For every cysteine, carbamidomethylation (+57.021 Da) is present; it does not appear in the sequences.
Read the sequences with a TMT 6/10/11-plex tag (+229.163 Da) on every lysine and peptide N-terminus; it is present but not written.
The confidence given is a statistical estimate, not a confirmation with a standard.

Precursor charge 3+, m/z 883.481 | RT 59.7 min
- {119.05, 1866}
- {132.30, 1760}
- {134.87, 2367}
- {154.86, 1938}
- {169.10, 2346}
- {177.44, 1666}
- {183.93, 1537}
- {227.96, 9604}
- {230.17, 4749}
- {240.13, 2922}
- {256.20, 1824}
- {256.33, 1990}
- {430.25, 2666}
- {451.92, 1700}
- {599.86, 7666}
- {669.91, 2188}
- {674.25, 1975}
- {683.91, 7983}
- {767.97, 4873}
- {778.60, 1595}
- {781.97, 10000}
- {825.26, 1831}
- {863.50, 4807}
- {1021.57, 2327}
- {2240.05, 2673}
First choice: EAPVSQKPAPVYTSQPAAVSY
Est. probability: 90%
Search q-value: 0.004; Neutral mass: 2647.421 Da; Order not fixed by the main ion series: E1-A2, P3-K7, P8-A9, P10-V11, T13-Q15, P16-Y21
Annotated peaks: {"internal AP": 169.10, "intact tag": 230.17, "internal PAA": 240.13, "b2": 430.25, "b7++": 599.86, "b9++": 683.91, "b11++": 781.97, "b12++": 863.50, "b15++": 1021.57}

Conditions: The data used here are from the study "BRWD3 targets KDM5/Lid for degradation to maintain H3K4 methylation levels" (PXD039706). The sample is from Drosophila melanogaster. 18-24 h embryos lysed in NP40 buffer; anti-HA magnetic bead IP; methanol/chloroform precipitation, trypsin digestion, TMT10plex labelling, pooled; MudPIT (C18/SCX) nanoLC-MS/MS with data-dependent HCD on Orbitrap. Sample conditions: material: embryos; time: 18-24 h after egg laying; extract: anti-HA immunoprecipitation; mixed conditions: BRWD3-HA IP and Oregon-R control IP, 3 replicates each. Proteins were digested with trypsin. Acquired on Orbitrap Fusion with HCD.